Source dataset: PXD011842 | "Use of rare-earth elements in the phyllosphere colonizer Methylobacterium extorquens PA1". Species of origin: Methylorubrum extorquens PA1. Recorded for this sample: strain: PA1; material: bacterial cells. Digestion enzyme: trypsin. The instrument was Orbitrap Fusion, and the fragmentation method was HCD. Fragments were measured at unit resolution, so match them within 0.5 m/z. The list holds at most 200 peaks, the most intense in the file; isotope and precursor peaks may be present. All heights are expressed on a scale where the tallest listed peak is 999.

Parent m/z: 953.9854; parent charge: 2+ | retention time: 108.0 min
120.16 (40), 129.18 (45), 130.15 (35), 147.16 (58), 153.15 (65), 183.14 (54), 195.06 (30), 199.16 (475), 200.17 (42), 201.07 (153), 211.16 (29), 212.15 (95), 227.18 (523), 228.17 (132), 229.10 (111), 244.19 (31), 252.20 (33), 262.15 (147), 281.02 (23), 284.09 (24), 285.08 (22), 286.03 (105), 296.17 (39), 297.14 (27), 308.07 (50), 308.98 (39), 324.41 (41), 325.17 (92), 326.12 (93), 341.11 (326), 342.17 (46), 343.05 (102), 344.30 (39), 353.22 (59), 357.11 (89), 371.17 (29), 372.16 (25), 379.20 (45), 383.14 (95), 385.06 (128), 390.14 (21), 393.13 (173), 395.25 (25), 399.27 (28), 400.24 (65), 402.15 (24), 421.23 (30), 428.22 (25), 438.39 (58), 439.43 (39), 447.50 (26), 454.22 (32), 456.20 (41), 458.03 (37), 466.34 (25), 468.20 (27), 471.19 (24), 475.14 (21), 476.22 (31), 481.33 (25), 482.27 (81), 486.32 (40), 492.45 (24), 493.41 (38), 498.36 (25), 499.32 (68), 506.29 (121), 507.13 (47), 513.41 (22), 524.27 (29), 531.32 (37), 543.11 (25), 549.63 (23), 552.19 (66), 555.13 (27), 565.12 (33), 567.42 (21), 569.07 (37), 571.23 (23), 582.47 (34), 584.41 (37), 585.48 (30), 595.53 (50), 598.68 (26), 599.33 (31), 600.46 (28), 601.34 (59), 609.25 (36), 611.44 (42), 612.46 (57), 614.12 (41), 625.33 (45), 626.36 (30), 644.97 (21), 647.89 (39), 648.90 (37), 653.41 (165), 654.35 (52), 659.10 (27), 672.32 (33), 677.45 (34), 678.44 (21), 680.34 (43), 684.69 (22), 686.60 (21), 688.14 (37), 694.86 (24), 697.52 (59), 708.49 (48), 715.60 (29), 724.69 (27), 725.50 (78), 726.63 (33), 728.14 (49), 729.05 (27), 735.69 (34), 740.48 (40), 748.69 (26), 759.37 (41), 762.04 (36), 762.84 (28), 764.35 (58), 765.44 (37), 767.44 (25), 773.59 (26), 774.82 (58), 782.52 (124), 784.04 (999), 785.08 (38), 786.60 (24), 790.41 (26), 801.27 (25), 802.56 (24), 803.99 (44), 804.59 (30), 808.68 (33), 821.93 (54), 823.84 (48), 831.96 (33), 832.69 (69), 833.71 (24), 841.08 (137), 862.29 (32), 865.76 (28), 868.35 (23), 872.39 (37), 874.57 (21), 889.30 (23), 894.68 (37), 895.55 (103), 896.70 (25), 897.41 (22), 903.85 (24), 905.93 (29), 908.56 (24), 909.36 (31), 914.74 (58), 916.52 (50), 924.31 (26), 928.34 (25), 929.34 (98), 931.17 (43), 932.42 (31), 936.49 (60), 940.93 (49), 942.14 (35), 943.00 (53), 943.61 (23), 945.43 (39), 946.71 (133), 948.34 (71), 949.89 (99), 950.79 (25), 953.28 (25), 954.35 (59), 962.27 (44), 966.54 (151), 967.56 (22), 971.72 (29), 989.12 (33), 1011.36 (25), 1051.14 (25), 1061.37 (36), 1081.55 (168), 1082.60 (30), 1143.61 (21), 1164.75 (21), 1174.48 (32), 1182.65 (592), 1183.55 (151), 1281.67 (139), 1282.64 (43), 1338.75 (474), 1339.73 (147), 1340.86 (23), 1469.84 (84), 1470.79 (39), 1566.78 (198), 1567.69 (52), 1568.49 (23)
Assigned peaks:
y1 +K 147.16
y2 +D 262.15
y3 +M 393.13
y4 +L 506.29
y5 +F 653.41
y6 +E 782.52
y7 +I 895.55
y8 +A 966.54
y9 +D 1081.55
y10 +T 1182.65
y11 +V 1281.67
y12 +G 1338.75
y13 +M 1469.84
y14 +P 1566.78
y14++ 784.04
y15++ +N 841.08
b2 +IL 227.18
b3 +N 341.11
b4 +P 438.39
b7 +MGV 725.50
y1-H2O 129.18
y2-H2O 244.19
y6-H2O 764.35
b4-NH3 421.23
b6-NH3 609.25
b7-NH3 708.49
a2 199.16
F immonium 120.16
y4 isotope 507.13
y5 isotope 654.35
b7 isotope 726.63
y7 isotope 896.70
y8 isotope 967.56
y9 isotope 1082.60
y10 isotope 1183.55
y11 isotope 1282.64
y12 isotope 1339.73
y13 isotope 1470.79
y14 isotope 1567.69
Match: ILNPMGVTDAIEFLMDK
Match confidence: 99%
Modified residues: none | Elemental formula: C85H139N19O26S2 | Calculated mass: 1905.9580 Da | Mass error: -0.9 ppm | Cleavages seen: 15 of 16 | Organism: Methylorubrum extorquens | Order taken from the database: none